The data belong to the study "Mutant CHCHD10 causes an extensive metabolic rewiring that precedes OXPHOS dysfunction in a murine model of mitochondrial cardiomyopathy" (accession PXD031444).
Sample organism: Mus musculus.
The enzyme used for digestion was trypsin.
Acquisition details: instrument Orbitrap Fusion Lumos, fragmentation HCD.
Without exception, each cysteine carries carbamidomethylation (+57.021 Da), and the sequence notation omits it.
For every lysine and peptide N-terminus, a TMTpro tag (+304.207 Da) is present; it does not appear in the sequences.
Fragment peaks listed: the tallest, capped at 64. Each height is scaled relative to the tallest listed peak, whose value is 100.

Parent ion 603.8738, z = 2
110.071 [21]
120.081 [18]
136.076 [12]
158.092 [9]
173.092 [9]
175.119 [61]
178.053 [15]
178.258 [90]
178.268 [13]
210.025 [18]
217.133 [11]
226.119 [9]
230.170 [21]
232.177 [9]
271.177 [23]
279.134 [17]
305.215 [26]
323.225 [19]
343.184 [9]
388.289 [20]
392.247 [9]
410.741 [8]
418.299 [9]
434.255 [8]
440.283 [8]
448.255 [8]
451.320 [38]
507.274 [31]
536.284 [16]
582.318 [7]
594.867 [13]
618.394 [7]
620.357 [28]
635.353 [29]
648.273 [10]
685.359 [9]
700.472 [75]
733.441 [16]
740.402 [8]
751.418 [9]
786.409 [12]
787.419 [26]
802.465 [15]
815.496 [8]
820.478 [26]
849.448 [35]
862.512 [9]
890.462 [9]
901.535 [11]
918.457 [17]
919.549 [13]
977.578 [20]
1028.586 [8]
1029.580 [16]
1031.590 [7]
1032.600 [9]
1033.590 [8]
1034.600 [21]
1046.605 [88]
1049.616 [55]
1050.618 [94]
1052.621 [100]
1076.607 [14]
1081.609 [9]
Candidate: SDLISVLR, probability 99%
PTMs: only the fixed ones; Matched intensity: 26%; Bond coverage: 7 of 7; Observed mass: 1205.733 Da
Annotated peaks: y6 700.472, y1 175.119, b2 507.274, b3 620.357, whole tag 305.215, b5 820.478, y2-NH3 271.177, b4 733.441, b5-H2O 802.465, precursor-H2O++ 594.867, b6 919.549, b6-H2O 901.535, y1-NH3 158.092, b1 392.247, y7 815.496